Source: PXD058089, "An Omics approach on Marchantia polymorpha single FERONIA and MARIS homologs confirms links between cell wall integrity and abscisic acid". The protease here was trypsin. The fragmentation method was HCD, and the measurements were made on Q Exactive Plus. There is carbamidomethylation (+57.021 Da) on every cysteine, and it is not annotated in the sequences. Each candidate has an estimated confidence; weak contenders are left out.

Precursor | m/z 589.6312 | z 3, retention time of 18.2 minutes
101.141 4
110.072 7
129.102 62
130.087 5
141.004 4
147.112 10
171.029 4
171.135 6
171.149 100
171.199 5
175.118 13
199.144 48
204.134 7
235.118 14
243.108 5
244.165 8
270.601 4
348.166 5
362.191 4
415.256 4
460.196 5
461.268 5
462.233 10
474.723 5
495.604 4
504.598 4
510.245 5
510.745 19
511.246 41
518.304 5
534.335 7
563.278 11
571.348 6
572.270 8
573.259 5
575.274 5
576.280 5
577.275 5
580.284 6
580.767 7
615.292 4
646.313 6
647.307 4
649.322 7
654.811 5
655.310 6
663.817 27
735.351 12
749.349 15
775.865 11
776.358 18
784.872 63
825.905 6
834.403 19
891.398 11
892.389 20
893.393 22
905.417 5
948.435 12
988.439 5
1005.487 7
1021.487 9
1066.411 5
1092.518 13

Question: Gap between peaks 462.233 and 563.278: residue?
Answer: The peaks are 101.045 apart, matching threonine (T) with residue mass 101.048.

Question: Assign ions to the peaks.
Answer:
ion	m/z
y1 +K	147.112
y2 +G	204.134
y5 +GSN	462.233
y6 +T	563.278
y8 +AT	735.351
y11 +NGV	1005.487
y12 +S	1092.518
y13^2 +H	615.292
y14^2 +P	663.817
y16^2 +GN	749.349
y17^2 +A	784.872
y18^2 +V	834.403
b2 +VV	199.144
y1-H2O	129.102
y1-NH3	130.087
y7-H2O	646.313
y7-NH3	647.307
y14-H2O^2	654.811
y14-NH3^2	655.310
y17-H2O^2	775.865
y17-NH3^2	776.358
y18-NH3^2	825.905
a2	171.149
PH internal	235.118
AGN internal	243.108
immonium H	110.072

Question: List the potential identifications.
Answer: VVAGNPHSNGVATTGSNGK 0.99

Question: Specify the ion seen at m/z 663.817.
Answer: m/z 663.817 is assigned as y14^2, that is, the last 14 residues (PHSNGVATTGSNGK), charge 2+.

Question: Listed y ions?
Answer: y1, y2, y5, y6, y8, y11, y12, y13, y14, y16, y17 and y18.

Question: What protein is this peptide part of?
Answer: AAA+ ATPase domain-containing protein (AXG93_2376s1000, A0A176VDQ0), residues 870 to 888 (other genes whose proteins hold it: 1).